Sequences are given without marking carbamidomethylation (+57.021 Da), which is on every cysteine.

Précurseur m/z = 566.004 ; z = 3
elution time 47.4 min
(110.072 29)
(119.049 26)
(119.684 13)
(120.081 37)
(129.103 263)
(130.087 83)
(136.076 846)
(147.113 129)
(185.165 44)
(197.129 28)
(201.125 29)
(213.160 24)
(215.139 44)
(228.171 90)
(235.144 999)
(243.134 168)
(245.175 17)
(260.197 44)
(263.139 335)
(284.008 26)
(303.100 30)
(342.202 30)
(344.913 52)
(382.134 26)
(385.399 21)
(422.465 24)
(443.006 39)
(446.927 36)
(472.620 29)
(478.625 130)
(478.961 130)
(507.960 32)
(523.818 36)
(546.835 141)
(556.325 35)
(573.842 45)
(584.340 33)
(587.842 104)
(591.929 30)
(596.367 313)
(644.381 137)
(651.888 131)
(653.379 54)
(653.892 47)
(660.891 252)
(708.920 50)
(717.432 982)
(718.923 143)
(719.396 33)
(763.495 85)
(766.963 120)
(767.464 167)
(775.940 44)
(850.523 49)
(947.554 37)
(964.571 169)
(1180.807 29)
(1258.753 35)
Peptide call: YVLEVKNSPRHLLK
Reliability: 0.99
Elemental formula: C78H130N22O20; Theoretical neutral mass: 1694.9832 Da; Share of listed intensity explained: 82%; Cleavages seen: 10 of 13; Taxon: Homo sapiens; Precursor neutral mass: 1694.990 Da
Interpreted peaks:
147.113,y1
260.197,y2
763.495,y6
850.523,y7
964.571,y8
546.835,y9^2+
596.367,y10^2+
660.891,y11^2+
717.432,y12^2+
478.625,y12^3+
766.963,y13^2+
263.139,b2
129.103,y1-H2O
130.087,y1-NH3
947.554,y8-NH3
651.888,y11-H2O^2+
708.920,y12-NH3^2+
235.144,a2
185.165,internal-VL-CO
213.160,internal-VL
215.139,internal-LE-CO
228.171,internal-VK
243.134,internal-LE
342.202,internal-VLE
110.072,imm(H)
136.076,imm(Y)
478.961,y12^3+ iso1
767.464,y13^2+ iso1

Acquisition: The sample was sourced from Homo sapiens. Fragmented by HCD.